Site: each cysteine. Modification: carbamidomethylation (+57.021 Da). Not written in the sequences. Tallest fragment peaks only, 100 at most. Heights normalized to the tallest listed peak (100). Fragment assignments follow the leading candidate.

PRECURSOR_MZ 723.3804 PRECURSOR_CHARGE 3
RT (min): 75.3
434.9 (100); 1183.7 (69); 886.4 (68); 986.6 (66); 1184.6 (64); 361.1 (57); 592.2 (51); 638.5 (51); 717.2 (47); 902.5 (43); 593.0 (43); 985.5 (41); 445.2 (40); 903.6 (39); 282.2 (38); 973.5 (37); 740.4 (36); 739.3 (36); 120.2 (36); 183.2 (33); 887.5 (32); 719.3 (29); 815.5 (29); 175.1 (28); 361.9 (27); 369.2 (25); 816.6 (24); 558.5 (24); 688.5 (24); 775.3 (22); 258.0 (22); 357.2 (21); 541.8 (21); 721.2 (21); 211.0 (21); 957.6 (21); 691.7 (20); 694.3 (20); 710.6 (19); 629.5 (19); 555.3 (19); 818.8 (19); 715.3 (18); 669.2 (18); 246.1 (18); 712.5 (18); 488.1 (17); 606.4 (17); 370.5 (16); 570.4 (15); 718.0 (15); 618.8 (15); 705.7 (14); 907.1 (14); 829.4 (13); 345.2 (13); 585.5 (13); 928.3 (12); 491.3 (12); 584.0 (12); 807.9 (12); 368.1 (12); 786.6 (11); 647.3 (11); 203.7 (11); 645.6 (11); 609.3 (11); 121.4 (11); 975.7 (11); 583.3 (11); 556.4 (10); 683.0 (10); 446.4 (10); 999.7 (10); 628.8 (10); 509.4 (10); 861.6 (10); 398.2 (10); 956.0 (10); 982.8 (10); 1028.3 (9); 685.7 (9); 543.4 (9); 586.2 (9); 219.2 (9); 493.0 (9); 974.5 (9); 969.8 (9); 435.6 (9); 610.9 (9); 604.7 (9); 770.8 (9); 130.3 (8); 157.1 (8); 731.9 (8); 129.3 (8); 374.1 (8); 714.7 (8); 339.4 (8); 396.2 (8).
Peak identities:
ion	m/z
y1 +R	175.1
y2 +A	246.1
y3 +Q	374.1
y4 +A	445.2
y6 +AL	629.5
y8 +GE	815.5
y9 +S	902.5
y10 +A	973.5
y12 +PL	1183.7
y12^2	592.2
b6	491.3
b7 +F	638.5
b8 +T	739.3
b9 +F	886.4
b10 +V	985.5
b11^2 +P	541.8
y1-H2O	157.1
y3-NH3	357.2
immonium F	120.2
b9 M+1	887.5
y10 M+1	974.5
y12 M+1	1184.6
Peptide matches:
* HGAGPAFTFVPLASGEALAQAR, near certain
Molecular formula: C98H150N28O28
Precursor error: +0.9 ppm
Intensity explained: 34%
Cleavages seen: 14 of 21
Order not fixed by the main ion series: H1-A6, G15-E16, A17-L18

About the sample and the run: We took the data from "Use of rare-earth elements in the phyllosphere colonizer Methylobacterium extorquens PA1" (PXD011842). The sample is from Methylorubrum extorquens PA1. The sample: strain: PA1; material: bacterial cells; setting: in planta (Arabidopsis thaliana phyllosphere). Proteolytic enzyme: trypsin. For these measurements the instrument was Orbitrap Fusion and fragmentation was done by HCD. Low-resolution MS/MS; allow 0.5 m/z on fragment masses.